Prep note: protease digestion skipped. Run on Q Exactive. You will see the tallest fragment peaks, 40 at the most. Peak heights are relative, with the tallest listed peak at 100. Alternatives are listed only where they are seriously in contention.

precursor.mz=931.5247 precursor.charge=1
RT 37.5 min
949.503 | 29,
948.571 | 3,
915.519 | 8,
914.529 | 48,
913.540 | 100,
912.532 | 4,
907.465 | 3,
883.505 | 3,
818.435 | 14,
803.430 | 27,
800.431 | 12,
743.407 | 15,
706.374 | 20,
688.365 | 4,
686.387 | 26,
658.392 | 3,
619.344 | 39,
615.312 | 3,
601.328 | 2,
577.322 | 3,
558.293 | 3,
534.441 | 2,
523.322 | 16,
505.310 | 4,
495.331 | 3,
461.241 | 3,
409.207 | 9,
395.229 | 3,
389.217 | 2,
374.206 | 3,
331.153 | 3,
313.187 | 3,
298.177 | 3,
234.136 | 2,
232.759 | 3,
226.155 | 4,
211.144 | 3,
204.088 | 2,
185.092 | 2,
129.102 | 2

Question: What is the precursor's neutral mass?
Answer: The value is 930.517 Da, the product of (m/z − 1.00728) and 1.

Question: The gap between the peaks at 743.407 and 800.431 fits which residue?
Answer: Gap 57.024: glycine (G), residue mass 57.021.

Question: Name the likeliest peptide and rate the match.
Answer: KPSPIYGGL, 99%

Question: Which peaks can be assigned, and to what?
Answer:
PS internal 185.09
PI internal 211.14
b2 226.16
SPI internal 298.18
b3 313.19
PIY internal 374.21
PSPI internal 395.23
y4 409.21
SPIY internal 461.24
a5 495.33
b5-H2O 505.31
b5 523.32
PSPIY internal 558.29
PSPIYG internal 615.31
y6 619.34
a6 658.39
b6 686.39
y7-H2O 688.37
y7 706.37
b7 743.41
b8 800.43
y8 803.43

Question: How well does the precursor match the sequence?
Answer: m/z (calc) = 931.5247; error = 0.0 ppm.

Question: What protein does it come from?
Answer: NADH-ubiquinone oxidoreductase chain 6 (MT-ND6, P03923), residues 22 to 30.

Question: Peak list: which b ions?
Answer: b2, b3, b5, b6, b7 and b8.